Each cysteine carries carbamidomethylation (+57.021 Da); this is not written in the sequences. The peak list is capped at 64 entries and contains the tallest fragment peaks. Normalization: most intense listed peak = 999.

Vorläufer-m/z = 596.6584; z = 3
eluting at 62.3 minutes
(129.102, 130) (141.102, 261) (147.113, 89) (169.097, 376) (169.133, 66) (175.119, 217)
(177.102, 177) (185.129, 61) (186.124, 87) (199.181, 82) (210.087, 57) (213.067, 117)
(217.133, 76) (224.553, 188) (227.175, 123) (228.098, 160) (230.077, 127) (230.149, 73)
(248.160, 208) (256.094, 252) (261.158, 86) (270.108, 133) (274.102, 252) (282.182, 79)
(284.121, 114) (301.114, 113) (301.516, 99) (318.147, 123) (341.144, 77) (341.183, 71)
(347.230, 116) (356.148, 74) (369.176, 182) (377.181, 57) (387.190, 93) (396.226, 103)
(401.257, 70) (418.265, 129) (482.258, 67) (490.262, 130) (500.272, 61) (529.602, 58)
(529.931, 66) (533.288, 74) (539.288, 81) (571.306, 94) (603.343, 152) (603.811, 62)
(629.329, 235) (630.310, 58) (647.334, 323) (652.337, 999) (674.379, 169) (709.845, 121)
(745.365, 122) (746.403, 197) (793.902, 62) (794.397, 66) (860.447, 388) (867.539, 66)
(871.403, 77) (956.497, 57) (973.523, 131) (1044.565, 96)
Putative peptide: DGTLLFPAINVNDAVTK
Probability: 0.99
PTMs: none
Calculated monoisotopic mass: 1786.9465 Da
Bond coverage: 13 of 16
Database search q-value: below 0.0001
Residues whose order the peaks leave open: D1-T3, V11-N12
Peak identities:
(129.102, 130)(y1-H2O) (141.102, 261)(?) (147.113, 89)(y1) (169.097, 376)(?) (169.133, 66)(?) (175.119, 217)(?)
(177.102, 177)(?) (185.129, 61)(?) (186.124, 87)(?) (199.181, 82)(?) (210.087, 57)(?) (213.067, 117)(?)
(217.133, 76)(?) (224.553, 188)(?) (227.175, 123)(?) (228.098, 160)(?) (230.077, 127)(?) (230.149, 73)(y2-H2O)
(248.160, 208)(y2) (256.094, 252)(b3-H2O) (261.158, 86)(?) (270.108, 133)(?) (274.102, 252)(b3) (282.182, 79)(int PAI)
(284.121, 114)(?) (301.114, 113)(int NDA) (301.516, 99)(?) (318.147, 123)(?) (341.144, 77)(?) (341.183, 71)(?)
(347.230, 116)(y3) (356.148, 74)(?) (369.176, 182)(b4-H2O) (377.181, 57)(?) (387.190, 93)(b4) (396.226, 103)(int PAIN)
(401.257, 70)(?) (418.265, 129)(y4) (482.258, 67)(b5-H2O) (490.262, 130)(?) (500.272, 61)(b5) (529.602, 58)(?)
(529.931, 66)(?) (533.288, 74)(y5) (539.288, 81)(?) (571.306, 94)(y11^2) (603.343, 152)(?) (603.811, 62)(?)
(629.329, 235)(b6-H2O) (630.310, 58)(y6-NH3) (647.334, 323)(b6) (652.337, 999)(?) (674.379, 169)(?) (709.845, 121)(?)
(745.365, 122)(?) (746.403, 197)(y7) (793.902, 62)(?) (794.397, 66)(?) (860.447, 388)(y8) (867.539, 66)(?)
(871.403, 77)(?) (956.497, 57)(y9-NH3) (973.523, 131)(y9) (1044.565, 96)(y10)

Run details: The material is from Streptomyces peucetius subsp. caesius. Digestion enzyme: trypsin. For these measurements the instrument was Q Exactive HF and fragmentation was done by HCD.